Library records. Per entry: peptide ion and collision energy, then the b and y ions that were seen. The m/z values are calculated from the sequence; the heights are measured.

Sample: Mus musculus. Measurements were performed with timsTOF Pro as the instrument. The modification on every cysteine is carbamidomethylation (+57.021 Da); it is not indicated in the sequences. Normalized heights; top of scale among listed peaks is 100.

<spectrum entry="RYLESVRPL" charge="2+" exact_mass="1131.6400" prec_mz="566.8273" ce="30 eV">
<mass>320.1717 385.2558 433.2558 484.3242 562.2984 571.3562 649.3304 700.3988 748.3988 813.4828 976.5462 1001.5527</mass>
<rel>49 26 100 52 66 66 51 81 56 26 51 34</rel>
<ann>"b2" "y3" "b3" "y4" "b4" "y5" "b5" "y6" "b6" "y7" "y8" "b8"</ann>
</spectrum>

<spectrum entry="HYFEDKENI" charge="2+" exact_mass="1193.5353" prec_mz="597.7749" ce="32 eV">
<mass>301.1295 375.1874 448.1979 503.2824 577.2405 618.3093 692.2675 747.3519 820.3624 894.4203 949.4050 1057.4836 1063.4480</mass>
<rel>94 7 59 31 47 34 62 32 44 100 58 39 5</rel>
<ann>"b2" "y3" "b3" "y4" "b4" "y5" "b5" "y6" "b6" "y7" "b7" "y8" "b8"</ann>
</spectrum>

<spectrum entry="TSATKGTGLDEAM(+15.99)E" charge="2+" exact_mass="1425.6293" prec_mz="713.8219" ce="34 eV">
<mass>295.0958 361.1718 366.1329 489.2668 495.1755 546.2882 610.2025 647.3359 704.3574 723.2866 780.3080 817.4414 881.3557 932.4684 938.3771 1061.5110 1066.4722</mass>
<rel>58 82 63 30 55 50 37 43 41 45 58 33 29 100 43 48 57</rel>
<ann>"y2" "b4" "y3" "b5" "y4" "b6" "y5" "b7" "b8" "y6" "y7" "b9" "y8" "b10" "y9" "b11" "y10"</ann>
</spectrum>

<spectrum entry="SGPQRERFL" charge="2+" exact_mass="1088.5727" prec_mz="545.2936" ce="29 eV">
<mass>370.1721 435.2714 526.2732 564.3140 655.3158 720.4152 811.4169 848.4737 945.5265 1002.5479</mass>
<rel>19 46 41 100 68 16 21 34 21 10</rel>
<ann>"b4" "y3" "b5" "y4" "b6" "y5" "b7" "y6" "y7" "y8"</ann>
</spectrum>

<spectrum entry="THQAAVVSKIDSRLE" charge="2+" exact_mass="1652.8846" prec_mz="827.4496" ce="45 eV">
<mass>367.1725 438.2096 504.2776 509.2467 608.3151 707.3835 860.4836 947.5156 1035.5946 1046.5841</mass>
<rel>87 47 56 35 59 36 100 44 18 44</rel>
<ann>"b3" "b4" "y4" "b5" "b6" "b7" "y7" "y8" "b10" "y9"</ann>
</spectrum>

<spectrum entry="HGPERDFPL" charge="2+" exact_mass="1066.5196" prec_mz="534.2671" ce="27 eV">
<mass>421.1830 647.3511 692.3110 839.3795 873.4465 930.4680</mass>
<rel>55 40 43 84 100 85</rel>
<ann>"b4" "y5" "b6" "b7" "y7" "y8"</ann>
</spectrum>

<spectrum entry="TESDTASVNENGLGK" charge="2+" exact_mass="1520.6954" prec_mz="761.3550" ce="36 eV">
<mass>318.1296 374.2398 433.1565 488.2827 534.2042 605.2413 617.3253 692.2733 731.3682 791.3417 830.4366 905.3847 917.4687 988.5058 1089.5535</mass>
<rel>40 40 32 36 32 15 59 52 50 49 31 30 100 30 41</rel>
<ann>"b3" "y4" "b4" "y5" "b5" "b6" "y6" "b7" "y7" "b8" "y8" "b9" "y9" "y10" "y11"</ann>
</spectrum>

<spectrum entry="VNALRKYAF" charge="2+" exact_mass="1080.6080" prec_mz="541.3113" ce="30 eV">
<mass>398.2398 400.1867 528.2817 554.3409 682.4359 684.3828 797.4669 845.4992 868.5040 916.5363 982.5469</mass>
<rel>35 71 16 66 66 34 80 100 96 9 85</rel>
<ann>"b4" "y3" "y4" "b5" "b6" "y5" "y6" "b7" "y7" "b8" "y8"</ann>
</spectrum>

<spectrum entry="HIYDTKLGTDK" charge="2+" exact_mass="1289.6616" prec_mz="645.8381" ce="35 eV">
<mass>420.2089 529.2405 533.2930 661.3879 762.4356 871.4672 877.4625 1040.5259</mass>
<rel>88 91 100 90 43 57 63 95</rel>
<ann>"y4" "b4" "y5" "y6" "y7" "b7" "y8" "y9"</ann>
</spectrum>

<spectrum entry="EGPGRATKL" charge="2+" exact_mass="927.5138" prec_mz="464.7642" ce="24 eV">
<mass>497.2467 568.2838 645.4042 669.3315 742.4570 797.4265 799.4785</mass>
<rel>50 32 100 79 70 74 28</rel>
<ann>"b5" "b6" "y6" "b7" "y7" "b8" "y8"</ann>
</spectrum>

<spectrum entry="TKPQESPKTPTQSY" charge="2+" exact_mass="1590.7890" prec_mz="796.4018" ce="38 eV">
<mass>327.2027 397.1718 584.3038 595.2722 671.3359 696.3199 768.3887 824.4149 896.4836 921.4677 997.5313 1008.4996</mass>
<rel>60 100 42 24 58 42 42 43 19 41 27 45</rel>
<ann>"b3" "y3" "b5" "y5" "b6" "y6" "b7" "y7" "b8" "y8" "b9" "y9"</ann>
</spectrum>

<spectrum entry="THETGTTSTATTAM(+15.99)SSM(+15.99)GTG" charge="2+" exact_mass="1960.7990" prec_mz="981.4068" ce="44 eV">
<mass>368.1565 381.1439 468.1759 469.2041 526.2256 555.2079 627.2733 702.2433 728.3210 773.2804 815.3530 874.3281 916.4007 975.3758 987.4378 1046.4128 1088.4855</mass>
<rel>42 82 100 58 82 47 89 68 39 49 75 67 96 31 67 65 15</rel>
<ann>"b3" "y4" "y5" "b4" "b5" "y6" "b6" "y7" "b7" "y8" "b8" "y9" "b9" "y10" "b10" "y11" "b11"</ann>
</spectrum>

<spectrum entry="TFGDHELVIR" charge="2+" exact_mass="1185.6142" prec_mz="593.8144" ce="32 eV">
<mass>306.1448 387.2714 421.1718 500.3555 558.2307 629.3981 687.2733 766.4570 800.3574 881.4839 899.4258 938.5054 1012.5098 1085.5739</mass>
<rel>34 28 59 39 40 37 35 30 32 32 24 100 4 33</rel>
<ann>"b3" "y3" "b4" "y4" "b5" "y5" "b6" "y6" "b7" "y7" "b8" "y8" "b9" "y9"</ann>
</spectrum>